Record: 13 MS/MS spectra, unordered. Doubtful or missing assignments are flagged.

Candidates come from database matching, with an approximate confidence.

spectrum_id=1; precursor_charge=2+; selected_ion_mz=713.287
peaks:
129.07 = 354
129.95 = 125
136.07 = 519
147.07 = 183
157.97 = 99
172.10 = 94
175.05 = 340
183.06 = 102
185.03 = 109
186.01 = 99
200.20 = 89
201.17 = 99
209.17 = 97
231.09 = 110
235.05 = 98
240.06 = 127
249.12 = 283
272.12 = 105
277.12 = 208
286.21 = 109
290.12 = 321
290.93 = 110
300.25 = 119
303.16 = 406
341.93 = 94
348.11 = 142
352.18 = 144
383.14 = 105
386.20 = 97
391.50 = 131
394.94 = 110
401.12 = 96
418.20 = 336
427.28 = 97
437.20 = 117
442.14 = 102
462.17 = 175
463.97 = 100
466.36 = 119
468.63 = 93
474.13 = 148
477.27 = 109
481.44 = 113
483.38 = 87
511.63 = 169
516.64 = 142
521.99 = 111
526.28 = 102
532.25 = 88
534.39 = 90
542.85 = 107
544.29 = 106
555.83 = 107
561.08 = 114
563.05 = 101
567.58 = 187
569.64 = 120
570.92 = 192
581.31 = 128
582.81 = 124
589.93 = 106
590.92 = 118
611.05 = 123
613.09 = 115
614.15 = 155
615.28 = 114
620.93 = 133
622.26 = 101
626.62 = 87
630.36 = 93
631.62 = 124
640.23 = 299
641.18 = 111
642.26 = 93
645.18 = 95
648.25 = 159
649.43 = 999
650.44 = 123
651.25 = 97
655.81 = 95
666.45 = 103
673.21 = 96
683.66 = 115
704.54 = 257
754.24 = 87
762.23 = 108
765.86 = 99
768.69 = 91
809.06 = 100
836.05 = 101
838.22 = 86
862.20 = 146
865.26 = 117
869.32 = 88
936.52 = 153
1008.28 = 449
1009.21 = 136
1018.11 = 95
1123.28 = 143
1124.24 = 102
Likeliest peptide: AGAM(ox)AAAS(ph)GATS(ph)KR, about even, 45%; or AGAM(ox)AAASGAT(ph)S(ph)KR, about even, 40%; or AGAM(ox)AAAS(ph)GAT(ph)SKR, less likely, 5%
Same sequence; the site is what is uncertain.
Labelled peaks (best match): 129.07 (b(2)), 172.10 (a(3)), 175.05 (y(1)), 200.20 (b(3)), 303.16 (y(2)), 418.20 (b(5)), 544.29 (y(5)-H3PO4), 649.43 (y(12)++), 1008.28 (y(9)), 1009.21 (y(9) iso1), 1123.28 (b(12)), 1124.24 (b(12) iso1)

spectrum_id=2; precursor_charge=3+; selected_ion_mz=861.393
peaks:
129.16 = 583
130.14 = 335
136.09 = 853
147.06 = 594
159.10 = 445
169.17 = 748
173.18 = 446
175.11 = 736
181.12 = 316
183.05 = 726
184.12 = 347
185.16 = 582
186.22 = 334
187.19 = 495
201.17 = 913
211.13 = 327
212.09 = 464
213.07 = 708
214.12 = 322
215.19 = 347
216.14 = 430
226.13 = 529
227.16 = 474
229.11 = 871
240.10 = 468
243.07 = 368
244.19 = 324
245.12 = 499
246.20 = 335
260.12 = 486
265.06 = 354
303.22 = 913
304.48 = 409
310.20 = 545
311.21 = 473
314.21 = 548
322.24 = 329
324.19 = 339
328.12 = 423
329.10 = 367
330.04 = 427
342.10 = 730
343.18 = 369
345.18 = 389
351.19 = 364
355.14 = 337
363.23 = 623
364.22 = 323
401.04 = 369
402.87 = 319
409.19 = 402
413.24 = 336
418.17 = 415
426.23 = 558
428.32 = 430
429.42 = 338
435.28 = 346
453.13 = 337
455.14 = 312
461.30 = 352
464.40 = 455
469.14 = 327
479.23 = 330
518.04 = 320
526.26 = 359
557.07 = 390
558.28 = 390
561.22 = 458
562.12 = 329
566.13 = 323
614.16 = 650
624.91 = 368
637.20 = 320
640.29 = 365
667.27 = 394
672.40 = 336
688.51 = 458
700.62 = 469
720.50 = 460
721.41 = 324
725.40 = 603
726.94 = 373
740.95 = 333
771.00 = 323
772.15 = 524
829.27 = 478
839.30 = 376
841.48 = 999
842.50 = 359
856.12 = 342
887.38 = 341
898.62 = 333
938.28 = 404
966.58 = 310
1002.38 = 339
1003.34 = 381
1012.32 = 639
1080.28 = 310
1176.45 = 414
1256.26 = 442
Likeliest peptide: none found

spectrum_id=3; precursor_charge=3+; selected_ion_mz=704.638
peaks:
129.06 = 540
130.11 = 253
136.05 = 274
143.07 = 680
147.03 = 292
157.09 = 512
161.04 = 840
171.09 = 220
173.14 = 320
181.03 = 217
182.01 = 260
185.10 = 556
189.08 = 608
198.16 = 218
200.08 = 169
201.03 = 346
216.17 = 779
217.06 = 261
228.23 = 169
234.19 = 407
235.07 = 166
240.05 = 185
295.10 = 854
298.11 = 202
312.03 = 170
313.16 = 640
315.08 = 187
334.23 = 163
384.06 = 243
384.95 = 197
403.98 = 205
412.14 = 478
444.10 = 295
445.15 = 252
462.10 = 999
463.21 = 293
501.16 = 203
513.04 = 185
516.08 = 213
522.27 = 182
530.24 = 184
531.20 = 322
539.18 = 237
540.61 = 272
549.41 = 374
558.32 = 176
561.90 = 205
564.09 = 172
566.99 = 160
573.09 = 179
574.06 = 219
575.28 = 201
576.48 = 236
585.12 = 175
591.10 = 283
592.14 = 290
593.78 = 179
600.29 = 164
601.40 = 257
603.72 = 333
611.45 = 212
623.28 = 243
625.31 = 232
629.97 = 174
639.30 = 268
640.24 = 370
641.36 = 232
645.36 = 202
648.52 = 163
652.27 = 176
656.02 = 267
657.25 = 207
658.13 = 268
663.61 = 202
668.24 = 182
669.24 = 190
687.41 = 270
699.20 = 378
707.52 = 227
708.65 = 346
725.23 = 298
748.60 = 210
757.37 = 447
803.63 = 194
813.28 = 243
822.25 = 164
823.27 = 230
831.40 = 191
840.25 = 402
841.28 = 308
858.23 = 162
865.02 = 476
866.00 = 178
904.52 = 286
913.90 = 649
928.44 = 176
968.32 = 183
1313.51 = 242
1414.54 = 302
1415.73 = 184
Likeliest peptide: STPSQVTSEEKDGHS(ph)PMSK, almost certain, 99%
Modified residues: phosphorylation on S15
Explained intensity: 28%
Bonds covered: 8 of 18
Protein's organism: Mus musculus
Order not shown by the fragments: S1-T2, S4-Q5, T7-D12, G13-S15, P16-M17
Labelled peaks: 129.06 (y(1)-H2O), 147.03 (y(1)), 161.04 (a(2)), 171.09 (b(2)-H2O), 189.08 (b(2)), 234.19 (y(2)), 412.14 (y(7)++), 462.10 (y(4)), 463.21 (y(4) iso1), 501.16 (b(5)), 531.20 (y(5)-H3PO4), 549.41 (y(10)-H3PO4++), 600.29 (b(6)), 645.36 (b(12)++), 668.24 (y(6)-H3PO4), 725.23 (y(7)-H3PO4), 823.27 (y(7)), 840.25 (y(8)-H3PO4), 865.02 (y(16)-H3PO4++), 913.90 (y(16)++)

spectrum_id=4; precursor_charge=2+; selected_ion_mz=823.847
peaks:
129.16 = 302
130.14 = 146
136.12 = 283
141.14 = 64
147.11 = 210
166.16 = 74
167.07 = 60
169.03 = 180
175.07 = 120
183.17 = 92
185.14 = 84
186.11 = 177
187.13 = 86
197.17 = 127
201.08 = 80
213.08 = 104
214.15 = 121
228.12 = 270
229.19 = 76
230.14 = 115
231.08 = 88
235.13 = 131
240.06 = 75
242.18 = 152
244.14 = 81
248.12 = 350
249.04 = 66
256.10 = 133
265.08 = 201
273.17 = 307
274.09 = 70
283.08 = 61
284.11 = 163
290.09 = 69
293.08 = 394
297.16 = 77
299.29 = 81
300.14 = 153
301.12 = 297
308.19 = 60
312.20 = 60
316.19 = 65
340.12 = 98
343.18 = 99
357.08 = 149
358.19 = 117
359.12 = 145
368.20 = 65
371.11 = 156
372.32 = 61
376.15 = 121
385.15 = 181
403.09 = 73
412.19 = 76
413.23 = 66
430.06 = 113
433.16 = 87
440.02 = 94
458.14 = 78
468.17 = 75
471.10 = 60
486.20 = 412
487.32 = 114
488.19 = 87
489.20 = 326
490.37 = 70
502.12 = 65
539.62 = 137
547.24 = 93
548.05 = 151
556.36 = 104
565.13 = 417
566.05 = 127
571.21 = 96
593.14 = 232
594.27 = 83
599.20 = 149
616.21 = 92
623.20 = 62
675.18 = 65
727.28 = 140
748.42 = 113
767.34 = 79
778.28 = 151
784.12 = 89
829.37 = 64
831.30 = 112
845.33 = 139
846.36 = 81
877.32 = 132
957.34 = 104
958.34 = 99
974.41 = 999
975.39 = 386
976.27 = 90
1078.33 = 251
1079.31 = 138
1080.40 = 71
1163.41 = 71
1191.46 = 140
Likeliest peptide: YEY(ph)HPVCADLQTK, almost certain, 98%
Modified residues: phosphorylation on Y3
Explained intensity: 29%
Bonds covered: 10 of 12
Protein's organism: Mus musculus
Order not shown by the fragments: Y1-E2, A8-D9
Labelled peaks: 129.16 (y(1)-H2O), 147.11 (y(1)), 230.14 (y(2)-H2O), 248.12 (y(2)), 265.08 (a(2)), 293.08 (b(2)), 359.12 (y(3)-NH3), 376.15 (y(3)), 489.20 (y(4)), 490.37 (y(4) iso1), 556.36 (y(10)++), 675.18 (y(6)), 778.28 (y(7)), 877.32 (y(8)), 974.41 (y(9)), 975.39 (y(9) iso1)

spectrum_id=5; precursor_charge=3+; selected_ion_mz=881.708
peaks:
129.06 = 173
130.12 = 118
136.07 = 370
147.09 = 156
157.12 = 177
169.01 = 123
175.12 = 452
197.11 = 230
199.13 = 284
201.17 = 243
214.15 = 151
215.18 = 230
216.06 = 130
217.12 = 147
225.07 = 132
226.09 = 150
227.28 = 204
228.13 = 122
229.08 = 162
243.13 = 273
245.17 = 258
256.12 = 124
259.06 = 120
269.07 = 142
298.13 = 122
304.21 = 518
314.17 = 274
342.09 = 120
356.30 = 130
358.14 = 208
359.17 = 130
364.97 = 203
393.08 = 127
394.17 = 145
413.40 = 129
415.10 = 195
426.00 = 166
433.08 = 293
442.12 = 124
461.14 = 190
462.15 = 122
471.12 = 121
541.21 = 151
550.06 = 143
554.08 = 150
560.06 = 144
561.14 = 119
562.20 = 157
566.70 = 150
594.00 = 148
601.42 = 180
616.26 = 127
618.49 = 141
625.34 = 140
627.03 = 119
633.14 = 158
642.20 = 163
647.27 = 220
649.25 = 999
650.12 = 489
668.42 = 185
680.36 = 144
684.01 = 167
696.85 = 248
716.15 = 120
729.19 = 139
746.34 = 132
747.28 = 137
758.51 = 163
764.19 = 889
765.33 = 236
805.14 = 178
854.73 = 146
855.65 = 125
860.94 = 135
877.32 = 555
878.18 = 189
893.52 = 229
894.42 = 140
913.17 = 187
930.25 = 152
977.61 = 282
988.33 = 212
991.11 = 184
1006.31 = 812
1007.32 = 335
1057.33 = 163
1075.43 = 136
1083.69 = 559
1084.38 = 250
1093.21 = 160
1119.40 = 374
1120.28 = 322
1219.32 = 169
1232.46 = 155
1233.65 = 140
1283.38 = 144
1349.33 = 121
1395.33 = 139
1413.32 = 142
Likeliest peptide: (ac)-YNGTIWVS(ph)T(ph)NKGIATADTDEER, about even, 50%; or (ac)-YNGT(ph)IWVS(ph)TNKGIATADTDEER, less likely, 25%; or (ac)-YNGT(ph)IWVST(ph)NKGIATADTDEER, less likely, 15%
Same sequence; the site is what is uncertain.
Protein's organism: Mus musculus
Labelled peaks (best match): 136.07 (Y immonium), 175.12 (y(1)), 304.21 (y(2)), 415.10 (y(3)-H2O), 433.08 (y(3)), 649.25 (y(5)), 650.12 (y(5) iso1), 764.19 (y(6)), 765.33 (y(6) iso1), 1083.69 (y(18)++)

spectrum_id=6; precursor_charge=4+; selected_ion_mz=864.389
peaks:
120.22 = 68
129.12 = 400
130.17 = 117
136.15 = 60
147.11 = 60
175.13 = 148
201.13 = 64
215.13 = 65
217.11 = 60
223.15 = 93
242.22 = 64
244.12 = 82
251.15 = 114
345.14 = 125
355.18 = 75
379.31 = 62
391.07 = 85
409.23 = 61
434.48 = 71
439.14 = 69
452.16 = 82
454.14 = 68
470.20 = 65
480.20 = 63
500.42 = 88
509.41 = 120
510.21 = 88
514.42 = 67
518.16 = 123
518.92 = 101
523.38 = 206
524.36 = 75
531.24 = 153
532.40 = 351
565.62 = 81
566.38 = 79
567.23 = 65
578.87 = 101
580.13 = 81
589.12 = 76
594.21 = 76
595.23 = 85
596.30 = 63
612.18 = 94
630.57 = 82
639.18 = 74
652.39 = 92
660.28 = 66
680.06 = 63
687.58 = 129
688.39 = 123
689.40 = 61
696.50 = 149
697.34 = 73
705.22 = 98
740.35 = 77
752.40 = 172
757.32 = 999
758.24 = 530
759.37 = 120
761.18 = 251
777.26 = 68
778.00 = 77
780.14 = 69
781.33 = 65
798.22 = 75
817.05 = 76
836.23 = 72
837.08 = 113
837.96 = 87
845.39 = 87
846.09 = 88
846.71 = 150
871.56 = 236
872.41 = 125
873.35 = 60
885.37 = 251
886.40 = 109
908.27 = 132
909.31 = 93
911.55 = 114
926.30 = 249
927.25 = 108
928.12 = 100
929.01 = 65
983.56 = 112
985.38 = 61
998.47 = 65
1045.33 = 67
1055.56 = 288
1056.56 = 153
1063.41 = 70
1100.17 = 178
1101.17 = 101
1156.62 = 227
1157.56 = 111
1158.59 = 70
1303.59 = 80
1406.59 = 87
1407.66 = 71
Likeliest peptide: EGSSHNWQHIT(ph)DQIGMFCFTGLKPEQVER, almost certain, 99%
Modified residues: phosphorylation on T11
Explained intensity: 46%
Bonds covered: 15 of 28
Protein's organism: Mus musculus
Order not shown by the fragments: E1-N6, I10-I14, G15-F17, Q26-E28
Labelled peaks: 175.13 (y(1)), 379.31 (y(6)++), 470.20 (a(5)), 480.20 (b(5)-H2O), 531.24 (y(4)), 532.40 (b(9)++), 578.87 (y(10)++), 594.21 (b(6)-H2O), 595.23 (b(6)-NH3), 612.18 (b(6)), 652.39 (y(11)++), 660.28 (y(5)), 740.35 (y(6)-NH3), 757.32 (y(6)), 758.24 (y(6) iso1), 798.22 (b(7)), 837.08 (b(15)-H3PO4++), 871.56 (y(15)++), 885.37 (y(7)), 886.40 (y(7) iso1), 908.27 (b(8)-H2O), 926.30 (b(8)), 927.25 (b(8) iso1), 998.47 (y(8)), 1045.33 (b(9)-H2O), 1055.56 (y(9)), 1056.56 (y(9) iso1), 1063.41 (b(9)), 1156.62 (y(10)), 1157.56 (y(10) iso1), 1303.59 (y(11)), 1406.59 (y(12)), 1407.66 (y(12) iso1)

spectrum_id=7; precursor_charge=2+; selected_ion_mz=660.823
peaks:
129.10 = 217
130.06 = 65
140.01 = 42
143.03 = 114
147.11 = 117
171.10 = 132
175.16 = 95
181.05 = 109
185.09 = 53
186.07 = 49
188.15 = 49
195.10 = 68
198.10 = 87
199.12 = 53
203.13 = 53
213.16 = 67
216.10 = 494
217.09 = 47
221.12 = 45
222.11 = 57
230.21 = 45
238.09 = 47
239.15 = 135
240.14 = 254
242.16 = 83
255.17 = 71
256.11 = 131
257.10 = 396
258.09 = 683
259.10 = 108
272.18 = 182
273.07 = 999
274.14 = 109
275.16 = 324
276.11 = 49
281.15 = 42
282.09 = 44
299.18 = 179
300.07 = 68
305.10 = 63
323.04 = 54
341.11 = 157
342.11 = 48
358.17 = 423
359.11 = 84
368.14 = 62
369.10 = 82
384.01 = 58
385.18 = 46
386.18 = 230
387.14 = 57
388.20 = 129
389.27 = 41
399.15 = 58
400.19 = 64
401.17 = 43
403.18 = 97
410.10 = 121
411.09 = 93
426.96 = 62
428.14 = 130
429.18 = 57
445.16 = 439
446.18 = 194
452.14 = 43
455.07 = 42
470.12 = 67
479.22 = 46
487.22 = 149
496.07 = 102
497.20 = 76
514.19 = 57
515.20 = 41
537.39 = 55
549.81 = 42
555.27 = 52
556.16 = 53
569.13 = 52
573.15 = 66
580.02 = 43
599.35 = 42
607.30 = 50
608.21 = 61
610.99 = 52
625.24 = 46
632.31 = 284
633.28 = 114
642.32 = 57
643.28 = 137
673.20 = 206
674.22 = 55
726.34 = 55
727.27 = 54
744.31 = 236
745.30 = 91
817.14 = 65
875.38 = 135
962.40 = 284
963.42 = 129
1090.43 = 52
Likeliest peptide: no peptide assigned

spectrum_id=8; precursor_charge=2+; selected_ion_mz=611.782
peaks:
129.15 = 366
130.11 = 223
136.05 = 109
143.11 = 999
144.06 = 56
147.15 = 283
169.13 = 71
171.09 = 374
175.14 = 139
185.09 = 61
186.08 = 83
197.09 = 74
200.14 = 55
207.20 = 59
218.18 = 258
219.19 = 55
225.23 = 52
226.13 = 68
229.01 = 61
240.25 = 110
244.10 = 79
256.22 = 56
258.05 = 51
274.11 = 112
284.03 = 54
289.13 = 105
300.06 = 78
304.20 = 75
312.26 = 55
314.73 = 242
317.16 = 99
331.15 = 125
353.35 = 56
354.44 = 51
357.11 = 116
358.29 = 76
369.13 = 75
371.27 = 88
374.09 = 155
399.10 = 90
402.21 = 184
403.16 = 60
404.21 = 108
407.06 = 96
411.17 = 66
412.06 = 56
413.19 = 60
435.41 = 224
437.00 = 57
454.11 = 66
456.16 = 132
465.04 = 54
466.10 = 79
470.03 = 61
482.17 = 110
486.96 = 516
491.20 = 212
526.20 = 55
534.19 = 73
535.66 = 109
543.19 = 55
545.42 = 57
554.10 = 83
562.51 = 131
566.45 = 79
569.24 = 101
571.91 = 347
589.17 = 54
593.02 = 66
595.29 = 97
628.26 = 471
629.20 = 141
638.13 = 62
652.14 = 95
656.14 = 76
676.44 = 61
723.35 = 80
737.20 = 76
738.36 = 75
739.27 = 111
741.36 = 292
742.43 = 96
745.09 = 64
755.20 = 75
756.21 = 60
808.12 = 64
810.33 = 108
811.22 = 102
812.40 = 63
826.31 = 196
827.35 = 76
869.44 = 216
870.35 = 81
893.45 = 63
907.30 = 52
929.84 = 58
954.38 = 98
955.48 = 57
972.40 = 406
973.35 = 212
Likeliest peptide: GLCGAIHS(ph)SVAK, about even, 55%; or GLCGAIHSS(ph)VAK, about even, 40%
Same sequence; the site is what is uncertain.
Protein's organism: Mus musculus
Labelled peaks (best match): 129.15 (y(1)-H2O), 143.11 (a(2)), 147.15 (y(1)), 171.09 (b(2)), 200.14 (y(2)-H2O), 218.18 (y(2)), 256.22 (b(3)-H2O), 274.11 (b(3)), 317.16 (y(3)), 331.15 (b(4)), 402.21 (b(5)), 403.16 (b(5) iso1), 404.21 (y(4)), 723.35 (y(7)-H3PO4)

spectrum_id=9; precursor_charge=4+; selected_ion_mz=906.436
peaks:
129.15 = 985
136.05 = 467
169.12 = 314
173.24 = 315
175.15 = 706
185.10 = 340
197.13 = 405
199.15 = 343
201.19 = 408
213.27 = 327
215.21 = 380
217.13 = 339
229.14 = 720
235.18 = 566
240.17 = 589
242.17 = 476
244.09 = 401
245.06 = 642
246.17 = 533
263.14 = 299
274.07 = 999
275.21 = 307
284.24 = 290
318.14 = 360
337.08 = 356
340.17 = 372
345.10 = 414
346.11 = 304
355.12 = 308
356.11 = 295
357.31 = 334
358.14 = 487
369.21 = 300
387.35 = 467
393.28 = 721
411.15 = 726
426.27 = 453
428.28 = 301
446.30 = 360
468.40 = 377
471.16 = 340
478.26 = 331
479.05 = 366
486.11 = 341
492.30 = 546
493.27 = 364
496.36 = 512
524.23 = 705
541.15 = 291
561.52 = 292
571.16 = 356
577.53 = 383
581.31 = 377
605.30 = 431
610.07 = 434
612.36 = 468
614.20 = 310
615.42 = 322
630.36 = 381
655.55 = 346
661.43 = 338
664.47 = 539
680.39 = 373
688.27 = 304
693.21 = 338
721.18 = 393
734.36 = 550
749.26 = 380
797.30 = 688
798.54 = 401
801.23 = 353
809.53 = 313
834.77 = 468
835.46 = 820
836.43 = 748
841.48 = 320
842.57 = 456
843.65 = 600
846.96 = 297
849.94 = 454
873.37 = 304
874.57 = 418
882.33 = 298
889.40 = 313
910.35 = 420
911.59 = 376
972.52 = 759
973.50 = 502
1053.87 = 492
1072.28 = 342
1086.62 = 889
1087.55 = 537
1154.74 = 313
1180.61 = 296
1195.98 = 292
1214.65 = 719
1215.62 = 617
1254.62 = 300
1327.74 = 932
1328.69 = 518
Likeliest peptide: ACVIHGTDLKDFTS(ph)EQIDEILQNHTEIVFAR, about even, 60%; or ACVIHGTDLKDFT(ph)SEQIDEILQNHTEIVFAR, less likely, 35%
Same sequence; the site is what is uncertain.
Protein's organism: Mus musculus
Labelled peaks (best match): 175.15 (y(1)), 246.17 (y(2) or a(3)), 274.07 (b(3)), 393.28 (y(3)), 492.30 (y(4)), 524.23 (b(5)), 581.31 (b(6)), 605.30 (y(5)), 734.36 (y(6)), 797.30 (b(8)), 835.46 (y(7)), 882.33 (precursor-H3PO4++++), 972.52 (y(8)), 973.50 (y(8) iso1), 1086.62 (y(9)), 1087.55 (y(9) iso1), 1195.98 (b(21)-H2O++), 1214.65 (y(10)), 1215.62 (y(10) iso1), 1327.74 (y(11)), 1328.69 (y(11) iso1)

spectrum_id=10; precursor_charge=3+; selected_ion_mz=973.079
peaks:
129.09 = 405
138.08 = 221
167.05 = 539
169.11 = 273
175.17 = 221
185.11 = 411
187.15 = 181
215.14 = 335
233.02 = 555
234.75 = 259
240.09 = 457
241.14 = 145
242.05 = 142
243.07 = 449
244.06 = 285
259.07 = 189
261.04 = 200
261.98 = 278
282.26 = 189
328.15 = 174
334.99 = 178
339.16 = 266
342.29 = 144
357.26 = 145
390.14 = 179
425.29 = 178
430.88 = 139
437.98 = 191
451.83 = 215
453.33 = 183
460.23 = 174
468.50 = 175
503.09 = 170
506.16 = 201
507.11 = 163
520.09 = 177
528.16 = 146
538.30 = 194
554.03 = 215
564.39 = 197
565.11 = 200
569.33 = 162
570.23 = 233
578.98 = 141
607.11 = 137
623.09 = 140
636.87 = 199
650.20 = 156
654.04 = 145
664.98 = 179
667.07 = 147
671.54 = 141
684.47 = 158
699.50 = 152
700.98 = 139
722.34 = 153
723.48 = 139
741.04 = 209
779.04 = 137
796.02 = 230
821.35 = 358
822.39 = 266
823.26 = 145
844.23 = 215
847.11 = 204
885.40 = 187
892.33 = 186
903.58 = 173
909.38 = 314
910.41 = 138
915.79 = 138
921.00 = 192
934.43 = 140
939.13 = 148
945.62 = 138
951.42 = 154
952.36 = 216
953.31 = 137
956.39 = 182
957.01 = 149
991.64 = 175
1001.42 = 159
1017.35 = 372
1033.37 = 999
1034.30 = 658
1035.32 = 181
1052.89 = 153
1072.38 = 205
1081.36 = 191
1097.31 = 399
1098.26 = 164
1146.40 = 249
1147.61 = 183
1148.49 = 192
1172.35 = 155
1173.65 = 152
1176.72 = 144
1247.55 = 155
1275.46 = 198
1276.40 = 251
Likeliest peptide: not identified

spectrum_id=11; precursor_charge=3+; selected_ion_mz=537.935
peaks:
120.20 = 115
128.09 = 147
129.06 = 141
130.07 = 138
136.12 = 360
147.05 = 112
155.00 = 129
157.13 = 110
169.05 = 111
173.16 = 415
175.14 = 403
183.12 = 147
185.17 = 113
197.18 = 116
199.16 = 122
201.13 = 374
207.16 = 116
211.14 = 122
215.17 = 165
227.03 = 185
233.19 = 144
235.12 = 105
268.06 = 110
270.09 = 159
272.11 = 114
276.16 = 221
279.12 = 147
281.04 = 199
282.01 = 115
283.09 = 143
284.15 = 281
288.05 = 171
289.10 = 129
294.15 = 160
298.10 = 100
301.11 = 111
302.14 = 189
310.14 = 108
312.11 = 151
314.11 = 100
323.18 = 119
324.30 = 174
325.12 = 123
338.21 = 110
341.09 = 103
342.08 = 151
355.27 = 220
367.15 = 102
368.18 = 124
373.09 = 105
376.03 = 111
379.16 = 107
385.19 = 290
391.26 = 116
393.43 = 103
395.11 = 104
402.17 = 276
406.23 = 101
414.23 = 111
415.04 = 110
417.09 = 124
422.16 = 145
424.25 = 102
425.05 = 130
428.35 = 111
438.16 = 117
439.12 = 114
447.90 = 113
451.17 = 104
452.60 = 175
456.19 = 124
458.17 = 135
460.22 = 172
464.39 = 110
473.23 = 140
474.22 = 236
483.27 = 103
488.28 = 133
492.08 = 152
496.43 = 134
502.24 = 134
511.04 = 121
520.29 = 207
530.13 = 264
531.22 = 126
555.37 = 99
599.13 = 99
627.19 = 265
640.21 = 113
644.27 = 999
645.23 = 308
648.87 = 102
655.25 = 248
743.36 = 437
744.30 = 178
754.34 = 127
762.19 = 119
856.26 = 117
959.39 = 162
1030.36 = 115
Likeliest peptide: VTS(ph)LTACLVNQNLR, more likely than not, 65%; or VT(ph)SLTACLVNQNLR, less likely, 25%; or VTSLT(ph)ACLVNQNLR, less likely, 10%
Same sequence; the site is what is uncertain.
Protein's organism: Mus musculus
Labelled peaks (best match): 173.16 (a(2)), 175.14 (y(1)), 201.13 (b(2)), 270.09 (b(3)-H3PO4 or y(2)-H2O), 288.05 (y(2)), 368.18 (b(3)), 402.17 (y(3)), 530.13 (y(4)), 531.22 (y(4) iso1), 644.27 (y(5)), 645.23 (y(5) iso1), 743.36 (y(6)), 744.30 (y(6) iso1), 959.39 (y(8)), 1030.36 (y(9))

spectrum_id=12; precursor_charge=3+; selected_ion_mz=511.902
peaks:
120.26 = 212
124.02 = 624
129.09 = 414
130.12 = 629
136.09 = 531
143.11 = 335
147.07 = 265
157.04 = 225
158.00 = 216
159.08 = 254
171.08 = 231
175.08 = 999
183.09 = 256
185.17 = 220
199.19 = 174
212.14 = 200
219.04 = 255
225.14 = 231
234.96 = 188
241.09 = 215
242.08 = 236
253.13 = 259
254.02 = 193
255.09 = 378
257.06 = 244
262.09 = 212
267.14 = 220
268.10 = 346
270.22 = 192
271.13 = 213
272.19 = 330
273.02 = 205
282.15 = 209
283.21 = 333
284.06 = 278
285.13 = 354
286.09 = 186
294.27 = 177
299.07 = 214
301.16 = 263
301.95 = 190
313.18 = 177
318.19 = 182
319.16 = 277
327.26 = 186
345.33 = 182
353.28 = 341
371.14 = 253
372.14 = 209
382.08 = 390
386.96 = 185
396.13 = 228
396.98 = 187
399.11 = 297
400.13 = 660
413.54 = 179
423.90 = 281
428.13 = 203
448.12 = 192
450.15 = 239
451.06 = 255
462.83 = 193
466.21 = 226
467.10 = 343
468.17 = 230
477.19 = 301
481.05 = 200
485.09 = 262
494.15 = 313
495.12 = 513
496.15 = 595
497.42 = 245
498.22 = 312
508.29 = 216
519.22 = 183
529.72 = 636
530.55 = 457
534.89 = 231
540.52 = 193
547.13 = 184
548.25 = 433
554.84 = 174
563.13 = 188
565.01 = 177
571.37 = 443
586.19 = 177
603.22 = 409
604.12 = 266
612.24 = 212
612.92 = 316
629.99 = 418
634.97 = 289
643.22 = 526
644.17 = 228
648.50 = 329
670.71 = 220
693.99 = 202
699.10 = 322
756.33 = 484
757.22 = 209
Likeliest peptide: unassigned

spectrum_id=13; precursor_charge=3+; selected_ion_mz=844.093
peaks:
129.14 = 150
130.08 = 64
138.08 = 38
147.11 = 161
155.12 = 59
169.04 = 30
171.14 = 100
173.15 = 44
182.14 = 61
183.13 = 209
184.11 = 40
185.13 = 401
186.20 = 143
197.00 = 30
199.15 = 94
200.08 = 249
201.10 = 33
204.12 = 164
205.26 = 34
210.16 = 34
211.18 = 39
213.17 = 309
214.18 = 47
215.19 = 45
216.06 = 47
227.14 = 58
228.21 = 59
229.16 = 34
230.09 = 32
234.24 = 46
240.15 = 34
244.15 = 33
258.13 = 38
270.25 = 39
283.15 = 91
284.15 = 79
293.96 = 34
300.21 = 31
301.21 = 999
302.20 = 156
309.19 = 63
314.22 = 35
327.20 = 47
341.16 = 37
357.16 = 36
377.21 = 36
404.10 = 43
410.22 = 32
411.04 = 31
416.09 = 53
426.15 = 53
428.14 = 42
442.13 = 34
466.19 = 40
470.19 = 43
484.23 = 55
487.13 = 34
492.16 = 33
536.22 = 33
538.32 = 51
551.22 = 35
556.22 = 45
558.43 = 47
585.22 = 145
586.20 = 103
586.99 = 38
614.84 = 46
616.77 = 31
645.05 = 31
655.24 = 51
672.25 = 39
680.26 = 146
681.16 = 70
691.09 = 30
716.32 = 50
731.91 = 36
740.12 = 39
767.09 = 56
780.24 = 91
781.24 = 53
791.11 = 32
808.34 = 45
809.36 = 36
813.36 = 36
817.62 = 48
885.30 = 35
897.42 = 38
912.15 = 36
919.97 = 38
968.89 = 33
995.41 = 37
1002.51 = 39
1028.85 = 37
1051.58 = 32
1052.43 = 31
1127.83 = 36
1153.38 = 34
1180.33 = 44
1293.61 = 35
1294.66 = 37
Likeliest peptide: unknown

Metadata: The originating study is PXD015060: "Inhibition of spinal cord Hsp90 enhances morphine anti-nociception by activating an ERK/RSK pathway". The sample analysed here came from Mus musculus. Spinal cord lysates (100 µg) separated by 10% SDS-PAGE, Coomassie stained, each lane cut into six slices, in-gel trypsin digestion, C18 desalting; LC-MS/MS on Orbitrap Fusion Lumos. Spectra from Orbitrap Fusion Lumos. Fragment masses are of low resolution, good to about 0.5 m/z.